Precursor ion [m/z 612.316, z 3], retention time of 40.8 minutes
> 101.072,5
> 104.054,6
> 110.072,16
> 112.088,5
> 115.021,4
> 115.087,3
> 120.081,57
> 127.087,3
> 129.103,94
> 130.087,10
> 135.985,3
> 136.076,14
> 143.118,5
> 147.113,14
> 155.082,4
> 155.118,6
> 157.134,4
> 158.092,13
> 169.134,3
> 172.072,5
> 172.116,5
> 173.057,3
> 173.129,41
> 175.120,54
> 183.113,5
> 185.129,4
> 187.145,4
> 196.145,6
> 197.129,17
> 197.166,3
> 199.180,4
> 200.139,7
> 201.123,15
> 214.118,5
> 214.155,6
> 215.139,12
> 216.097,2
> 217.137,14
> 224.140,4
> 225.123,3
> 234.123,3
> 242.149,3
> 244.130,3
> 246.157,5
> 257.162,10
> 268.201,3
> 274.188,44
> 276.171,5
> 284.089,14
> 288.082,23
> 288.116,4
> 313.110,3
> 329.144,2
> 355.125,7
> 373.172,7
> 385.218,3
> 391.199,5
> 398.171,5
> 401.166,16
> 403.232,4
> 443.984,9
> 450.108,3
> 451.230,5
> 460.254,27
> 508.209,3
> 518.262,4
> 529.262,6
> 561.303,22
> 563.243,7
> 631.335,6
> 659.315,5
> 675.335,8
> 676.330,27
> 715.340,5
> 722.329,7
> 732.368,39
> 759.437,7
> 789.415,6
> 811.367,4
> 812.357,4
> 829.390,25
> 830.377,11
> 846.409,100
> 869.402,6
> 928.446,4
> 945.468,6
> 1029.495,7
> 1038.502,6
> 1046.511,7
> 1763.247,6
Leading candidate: FKDGDLITVNGNTGEVR
Chance of being right: 98%
Lower-ranked matches: nothing close
Elemental formula: C78H127N23O28; Theoretical neutral mass: 1833.9221 Da; Share of listed intensity explained: 62%; Bond coverage: 14 of 16; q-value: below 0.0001; Precursor neutral mass: 1833.926 Da; Order not fixed by the main ion series: F1-K2, G4-D5
Ions assigned: 846.409 y8, 120.081 immonium F, 175.120 y1, 274.188 y2, 173.129 internal-TV-CO, 732.368 y7, 676.330 b6, 460.254 y4, 829.390 y8-NH3, 288.082 internal-DGD, 561.303 y5, 197.129 internal-IT-H2O, 401.166 internal-DGDL, 201.123 internal-TV, 158.092 y1-NH3, 215.139 internal-IT, 257.162 y2-NH3, 675.335 y6, 1029.495 y10-NH3, 1046.511 y10, 563.243 b5, 945.468 y9, 789.415 b7, 715.340 y7-NH3, 112.088 immonium R-NH3, 172.072 internal-NG, 183.113 internal-TV-H2O, 391.199 b3, 276.171 b2, 214.118 internal-VN, 187.145 internal-IT-CO, 403.232 y3, 928.446 y9-NH3, 173.057 internal-DG, 385.218 y3-H2O, 244.130 internal-KD, 216.097 b4-NH3^2

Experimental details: Protease used: trypsin. Note that the instrument was Q Exactive.